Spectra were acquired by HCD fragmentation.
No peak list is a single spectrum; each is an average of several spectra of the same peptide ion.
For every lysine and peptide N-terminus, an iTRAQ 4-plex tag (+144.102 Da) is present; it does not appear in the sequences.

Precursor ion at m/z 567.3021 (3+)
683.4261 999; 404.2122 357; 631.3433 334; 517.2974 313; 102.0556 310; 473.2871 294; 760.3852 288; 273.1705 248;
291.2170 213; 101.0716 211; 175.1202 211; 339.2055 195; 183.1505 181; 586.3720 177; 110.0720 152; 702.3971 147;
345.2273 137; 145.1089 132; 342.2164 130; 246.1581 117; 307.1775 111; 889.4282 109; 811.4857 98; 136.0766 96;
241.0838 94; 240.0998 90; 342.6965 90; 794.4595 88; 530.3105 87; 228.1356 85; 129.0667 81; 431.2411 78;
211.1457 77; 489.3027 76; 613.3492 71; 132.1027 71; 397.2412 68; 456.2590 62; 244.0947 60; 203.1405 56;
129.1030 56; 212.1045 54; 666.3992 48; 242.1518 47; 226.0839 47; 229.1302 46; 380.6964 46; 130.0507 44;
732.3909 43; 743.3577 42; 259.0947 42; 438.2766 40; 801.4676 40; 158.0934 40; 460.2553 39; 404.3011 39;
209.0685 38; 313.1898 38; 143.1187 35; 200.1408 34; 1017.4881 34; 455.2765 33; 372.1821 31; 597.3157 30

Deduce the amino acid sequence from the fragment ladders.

The precursor ion at m/z 567.3021 carries charge 3+, so its neutral mass is 1698.884 Da.

y series, read from the C-terminus, starting from water plus a proton (19.018):
y1 175.1202: +156.1024 = R
y2 246.1581: +71.0379 = A
y3 345.2273: +99.0692 = V
y4 473.2871: +128.0598 = Q
y5 586.3720: +113.0849 = L/I
y6 683.4261: +97.0541 = P
y7 811.4857: +128.0596 = Q
MH+ - last y ion: 888.41 = a gap, left open

The b series is read from the N-terminus and starts from a proton (1.007):
b1 273.1705: +272.1632 = Q with the terminal +144.10
b2 404.2122: +131.0417 = M
b3 517.2974: +113.0852 = L/I
b4 631.3433: +114.0459 = N
b5 760.3852: +129.0419 = E
b6 889.4282: +129.0430 = E
b7 1017.4881: +128.0599 = Q

The peptide in the match is QMLNEEQPLQVAR, at 1698.884 Da by calculation. The steps do not tell L from I, so the letters chosen there are not shown by the ladders.

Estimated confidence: high
Peak assignments: 101.0716 imm Q | 102.0556 imm E | 145.1089 whole tag | 158.0934 y1-NH3 | 175.1202 y1 | 183.1505 PL-CO internal | 200.1408 LN-CO internal | 211.1457 PL internal | 226.0839 NE-H2O internal | 228.1356 LN internal | 229.1302 y2-NH3 | 241.0838 EE-H2O internal | 242.1518 LQ internal | 244.0947 NE internal | 246.1581 y2 | 259.0947 EE internal | 273.1705 b1 | 339.2055 QPL internal | 342.2164 y6(2+) | 345.2273 y3 | 404.2122 b2 | 438.2766 PLQV internal | 455.2765 y4-H2O | 456.2590 y4-NH3 | 473.2871 y4 | 489.3027 a3 | 517.2974 b3 | 586.3720 y5 | 631.3433 b4 | 666.3992 y6-NH3 | 683.4261 y6 | 732.3909 a5 | 743.3577 b5-NH3 | 760.3852 b5 | 794.4595 y7-NH3 | 811.4857 y7 | 889.4282 b6 | 1017.4881 b7